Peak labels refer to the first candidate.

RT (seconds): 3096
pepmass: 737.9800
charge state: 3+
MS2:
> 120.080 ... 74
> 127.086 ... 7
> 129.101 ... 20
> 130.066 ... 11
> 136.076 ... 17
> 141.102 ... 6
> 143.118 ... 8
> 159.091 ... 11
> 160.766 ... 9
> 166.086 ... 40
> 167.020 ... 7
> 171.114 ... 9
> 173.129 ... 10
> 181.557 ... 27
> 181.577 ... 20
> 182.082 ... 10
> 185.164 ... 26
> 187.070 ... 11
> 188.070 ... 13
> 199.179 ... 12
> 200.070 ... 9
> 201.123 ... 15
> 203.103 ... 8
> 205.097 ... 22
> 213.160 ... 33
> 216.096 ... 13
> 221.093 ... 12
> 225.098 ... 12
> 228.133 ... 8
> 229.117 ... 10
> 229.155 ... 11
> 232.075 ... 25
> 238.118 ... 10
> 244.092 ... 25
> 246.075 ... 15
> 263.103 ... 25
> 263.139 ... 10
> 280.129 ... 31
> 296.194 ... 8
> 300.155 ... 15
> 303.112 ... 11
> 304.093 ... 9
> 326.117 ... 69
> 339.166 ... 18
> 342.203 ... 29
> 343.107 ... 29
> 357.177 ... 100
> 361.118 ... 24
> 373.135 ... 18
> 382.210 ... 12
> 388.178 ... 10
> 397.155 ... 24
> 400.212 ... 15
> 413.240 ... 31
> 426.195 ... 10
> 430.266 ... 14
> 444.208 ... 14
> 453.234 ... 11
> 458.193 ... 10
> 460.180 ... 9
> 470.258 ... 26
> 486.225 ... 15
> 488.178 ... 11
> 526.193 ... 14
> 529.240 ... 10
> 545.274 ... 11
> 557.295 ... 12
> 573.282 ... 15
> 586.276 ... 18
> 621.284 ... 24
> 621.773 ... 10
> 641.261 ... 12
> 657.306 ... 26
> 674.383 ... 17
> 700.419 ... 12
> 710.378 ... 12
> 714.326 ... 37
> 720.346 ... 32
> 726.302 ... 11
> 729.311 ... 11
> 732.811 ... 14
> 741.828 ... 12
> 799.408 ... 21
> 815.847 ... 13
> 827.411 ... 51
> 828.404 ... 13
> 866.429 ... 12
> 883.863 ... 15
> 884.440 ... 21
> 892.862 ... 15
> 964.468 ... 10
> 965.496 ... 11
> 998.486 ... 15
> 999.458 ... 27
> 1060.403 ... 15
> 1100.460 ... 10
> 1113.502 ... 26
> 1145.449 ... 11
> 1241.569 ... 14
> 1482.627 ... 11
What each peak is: 166.09 (y1), 280.13 (y2), 657.31 (b8), 714.33 (b9), 827.41 (b10), 884.44 (b11), 999.46 (b12), 1113.50 (b13), 1241.57 (b14), 621.28 (b14^2+), 815.85 (b18^2+), 263.10 (y2-NH3), 866.43 (b11-H2O), 1482.63 (b17-NH3), 228.13 (internal GLG), 303.11 (internal NMG), 120.08 (Imm-F)
Best hit: GNSRGGGAGLGN(+0.98)NQGSNMGGGMNF (fair, 80%); GNSRGGGAGLGNN(+0.98)QGSNMGGGMNF (speculative, 15%)
Source protein: TAR DNA-binding protein 43 (TARDBP, Q13148)
Species: Homo sapiens

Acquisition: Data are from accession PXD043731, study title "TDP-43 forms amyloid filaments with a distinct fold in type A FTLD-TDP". The sample analysed here came from Homo sapiens. Peptides were generated by digestion with chymotrypsin. Peptides were fragmented with HCD and the spectra were recorded on Orbitrap Eclipse.